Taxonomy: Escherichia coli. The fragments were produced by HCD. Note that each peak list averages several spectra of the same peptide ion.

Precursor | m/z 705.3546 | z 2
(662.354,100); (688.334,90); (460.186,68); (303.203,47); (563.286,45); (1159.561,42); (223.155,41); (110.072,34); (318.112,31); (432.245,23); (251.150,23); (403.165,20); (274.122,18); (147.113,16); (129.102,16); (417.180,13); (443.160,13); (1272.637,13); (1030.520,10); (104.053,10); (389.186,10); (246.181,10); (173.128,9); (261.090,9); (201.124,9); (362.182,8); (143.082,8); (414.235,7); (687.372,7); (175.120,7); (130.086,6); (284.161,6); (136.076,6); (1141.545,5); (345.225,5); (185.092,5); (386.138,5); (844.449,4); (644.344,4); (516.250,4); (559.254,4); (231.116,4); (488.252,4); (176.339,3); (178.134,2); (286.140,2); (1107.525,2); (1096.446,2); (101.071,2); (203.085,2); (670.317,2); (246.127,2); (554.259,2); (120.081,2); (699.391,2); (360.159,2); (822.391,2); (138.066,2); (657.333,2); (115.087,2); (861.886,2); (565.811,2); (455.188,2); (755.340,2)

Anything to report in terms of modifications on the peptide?
No modifications to list.

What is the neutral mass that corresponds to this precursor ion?
(m/z − 1.00728) × 2 = 1408.695 Da.

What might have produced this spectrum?
* HIEGEEQLEGLR (prob. 99%)

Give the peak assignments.
imm Q 101.071
imm H 110.072
y(1) 175.120
a(2) 223.155
b(2) 251.150
y(3) 345.225
b(3)-18 362.182
y(7) 844.449
y(9) 1030.520
y(10)-18 1141.545
y(10) 1159.561
y(11) 1272.637

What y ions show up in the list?
y1, y3, y7, y9, y10 and y11.

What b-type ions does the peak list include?
b2.

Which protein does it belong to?
Ribonuclease R (rnr, P21499), residues 45 to 56.